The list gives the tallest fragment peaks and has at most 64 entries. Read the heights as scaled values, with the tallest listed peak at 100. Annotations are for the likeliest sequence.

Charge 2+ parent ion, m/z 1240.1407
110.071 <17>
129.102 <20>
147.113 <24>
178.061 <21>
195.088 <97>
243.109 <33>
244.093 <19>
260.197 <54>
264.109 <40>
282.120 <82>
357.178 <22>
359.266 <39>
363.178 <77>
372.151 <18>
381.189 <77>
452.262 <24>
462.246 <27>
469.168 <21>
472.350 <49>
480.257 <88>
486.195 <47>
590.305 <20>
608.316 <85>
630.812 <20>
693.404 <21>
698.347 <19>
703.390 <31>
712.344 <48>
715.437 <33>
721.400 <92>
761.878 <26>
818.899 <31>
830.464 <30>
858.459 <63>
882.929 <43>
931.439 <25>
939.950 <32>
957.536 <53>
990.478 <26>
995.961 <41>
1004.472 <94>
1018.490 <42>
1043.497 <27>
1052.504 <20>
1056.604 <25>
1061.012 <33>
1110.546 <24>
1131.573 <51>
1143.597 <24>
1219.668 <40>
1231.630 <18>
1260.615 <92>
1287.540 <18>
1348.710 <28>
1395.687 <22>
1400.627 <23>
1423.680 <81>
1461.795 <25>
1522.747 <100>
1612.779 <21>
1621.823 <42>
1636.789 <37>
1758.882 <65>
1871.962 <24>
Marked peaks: 1522.747 (b_13); 195.088 (b_2); 1004.472 (b_17++); 721.400 (b_7); 1260.615 (b_11); 480.257 (b_5); 608.316 (b_6); 282.120 (b_3); 1423.680 (b_12); 363.178 (b_4-H2O); 381.189 (b_4); 1758.882 (y_14); 858.459 (b_8); 260.197 (y_2); 957.536 (y_8); 1131.573 (b_10); 472.350 (y_4); 712.344 (b_12++); 486.195 (internal-NQNE); 882.929 (b_15++); 1621.823 (y_13); 1018.490 (b_9); 995.961 (b_17-NH3++); 264.109 (b_3-H2O); 1219.668 (y_10); 359.266 (y_3); 1636.789 (b_14); 1061.012 (b_18++); 243.109 (internal-NQ); 715.437 (y_6); 939.950 (b_16++); 703.390 (b_7-H2O); 818.899 (b_14++); 830.464 (a_8); 1348.710 (y_11); 462.246 (b_5-H2O); 761.878 (b_13++); 931.439 (b_16-NH3++); 1056.604 (y_9); 1461.795 (y_12); 147.113 (y_1); 1871.962 (y_15); 452.262 (a_5); 1110.546 (b_19++); 357.178 (internal-NEL); 1395.687 (a_12); 693.404 (a_7); 630.812 (b_11++); 129.102 (y_1-H2O); 590.305 (b_6-H2O); 1052.504 (b_18-NH3++); 244.093 (internal-NE); 1231.630 (precursor-NH3++); 372.151 (internal-QNE); 110.071 (imm H)
Plausible peptides:
* GHSVVQLHC[Carbamidomethyl]LEYVNQNELVLK (0.99)
Chemical formula: C109H175N31O33S
Theoretical neutral mass: 2478.2689 Da
Intensity explained: 92%
Precursor neutral mass: 2478.267 Da
Order not fixed by the main ion series: G1-H2

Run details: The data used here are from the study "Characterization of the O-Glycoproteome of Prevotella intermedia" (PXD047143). Taxon: Prevotella intermedia ATCC 25611 = DSM 20706. Conditions of this sample: strain: ATCC 25611. The proteins underwent trypsin digestion. Spectrometer: Orbitrap Fusion Lumos.